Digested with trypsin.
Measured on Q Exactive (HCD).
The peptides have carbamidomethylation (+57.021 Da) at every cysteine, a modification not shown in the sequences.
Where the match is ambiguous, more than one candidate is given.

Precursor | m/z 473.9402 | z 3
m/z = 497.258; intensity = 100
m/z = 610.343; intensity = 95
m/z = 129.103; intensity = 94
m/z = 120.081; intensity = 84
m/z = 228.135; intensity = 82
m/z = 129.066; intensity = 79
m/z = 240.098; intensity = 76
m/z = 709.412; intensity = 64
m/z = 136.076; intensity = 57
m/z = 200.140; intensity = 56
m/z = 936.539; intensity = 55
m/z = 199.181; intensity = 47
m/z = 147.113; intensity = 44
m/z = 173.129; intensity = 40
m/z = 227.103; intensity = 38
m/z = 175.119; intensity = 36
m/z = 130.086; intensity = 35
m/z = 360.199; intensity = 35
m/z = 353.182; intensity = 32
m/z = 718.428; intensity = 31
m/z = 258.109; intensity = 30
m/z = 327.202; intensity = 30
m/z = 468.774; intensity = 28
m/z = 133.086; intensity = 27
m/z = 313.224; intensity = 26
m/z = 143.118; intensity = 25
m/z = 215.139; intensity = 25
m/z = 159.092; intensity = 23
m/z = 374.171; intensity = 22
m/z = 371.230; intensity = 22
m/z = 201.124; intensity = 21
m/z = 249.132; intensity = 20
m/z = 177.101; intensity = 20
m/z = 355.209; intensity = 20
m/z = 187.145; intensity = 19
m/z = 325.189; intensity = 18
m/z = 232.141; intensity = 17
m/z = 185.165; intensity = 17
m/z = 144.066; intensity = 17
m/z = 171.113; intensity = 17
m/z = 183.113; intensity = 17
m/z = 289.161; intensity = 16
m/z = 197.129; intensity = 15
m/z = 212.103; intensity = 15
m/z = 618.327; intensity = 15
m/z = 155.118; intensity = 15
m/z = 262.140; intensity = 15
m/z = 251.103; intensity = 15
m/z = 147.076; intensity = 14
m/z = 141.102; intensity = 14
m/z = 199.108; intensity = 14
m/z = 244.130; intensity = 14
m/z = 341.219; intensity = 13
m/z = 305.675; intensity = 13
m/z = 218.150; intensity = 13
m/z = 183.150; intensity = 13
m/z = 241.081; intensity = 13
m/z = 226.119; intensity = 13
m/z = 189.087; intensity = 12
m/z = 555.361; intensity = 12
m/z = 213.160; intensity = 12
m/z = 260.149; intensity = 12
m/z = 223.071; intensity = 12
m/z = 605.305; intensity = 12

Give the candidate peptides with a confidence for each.
EQLIGGIVIHQGR
Estimated confidence: 99%

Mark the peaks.
y1: 175.12
int. IGG: 228.14
y2: 232.14
b2-H2O: 240.10
b2-NH3: 241.08
y4 2+: 249.13
b2: 258.11
y5 2+: 305.68
int. GGIV: 327.20
int. LIGG: 341.22
b3-H2O: 353.18
y6 2+: 355.21
y3: 360.20
y9 2+: 468.77
y4: 497.26
y5: 610.34
y6: 709.41
y9: 936.54

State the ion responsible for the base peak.
m/z 497.258, ion y4, the last 4 residues (HQGR), charge 1+.

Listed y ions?
y1, y2, y3, y4, y5, y6 and y9.

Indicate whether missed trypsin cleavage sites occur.
Zero.